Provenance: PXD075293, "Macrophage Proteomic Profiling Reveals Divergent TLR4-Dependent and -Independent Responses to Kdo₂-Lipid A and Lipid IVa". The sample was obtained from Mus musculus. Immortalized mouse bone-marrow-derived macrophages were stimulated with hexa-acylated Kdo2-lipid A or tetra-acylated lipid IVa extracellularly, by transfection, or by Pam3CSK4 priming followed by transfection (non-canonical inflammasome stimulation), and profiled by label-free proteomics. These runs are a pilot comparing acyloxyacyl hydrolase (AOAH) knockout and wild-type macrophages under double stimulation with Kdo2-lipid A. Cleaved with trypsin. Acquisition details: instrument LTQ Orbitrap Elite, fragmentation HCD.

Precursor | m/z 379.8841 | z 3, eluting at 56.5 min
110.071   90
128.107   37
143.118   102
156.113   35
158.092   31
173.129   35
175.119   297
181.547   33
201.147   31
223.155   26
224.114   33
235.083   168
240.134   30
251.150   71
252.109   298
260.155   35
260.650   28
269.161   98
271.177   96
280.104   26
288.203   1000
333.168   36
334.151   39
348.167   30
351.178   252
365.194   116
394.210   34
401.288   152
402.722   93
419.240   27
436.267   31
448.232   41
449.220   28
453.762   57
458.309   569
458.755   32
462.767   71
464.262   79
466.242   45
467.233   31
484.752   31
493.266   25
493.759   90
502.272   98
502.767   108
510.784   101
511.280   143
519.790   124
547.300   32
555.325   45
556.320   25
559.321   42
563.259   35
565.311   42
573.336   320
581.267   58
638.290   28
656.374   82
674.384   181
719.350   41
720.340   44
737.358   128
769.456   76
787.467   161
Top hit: VNHLTDGIIR
Probability: 0.99
Modifications: none
Calculated mass: 1136.6302 Da
Error: +0.2 ppm
Bonds covered: 9 of 9
Taxon: Mus musculus
Order not fixed by the main ion series: none
Annotation: 110.071: imm(H), 158.092: y(1)-17, 175.119: y(1), 201.147: y(3)^2, 223.155: int HL-28, 224.114: int NH-28, 251.150: int HL, 252.109: int NH, 271.177: y(2)-17, 288.203: y(2), 333.168: b(3)-18, 334.151: b(3)-17, 351.178: b(3), 365.194: int NHL, 401.288: y(3), 436.267: a(4), 453.762: y(8)-18^2, 458.309: y(4), 462.767: y(8)^2, 464.262: b(4), 466.242: int NHLT, 510.784: y(9)-18^2, 511.280: y(9)-17^2, 519.790: y(9)^2, 547.300: b(5)-18, 555.325: y(5)-18, 565.311: b(5), 573.336: y(5), 656.374: y(6)-18, 674.384: y(6), 719.350: b(7)-18, 737.358: b(7), 769.456: y(7)-18, 787.467: y(7)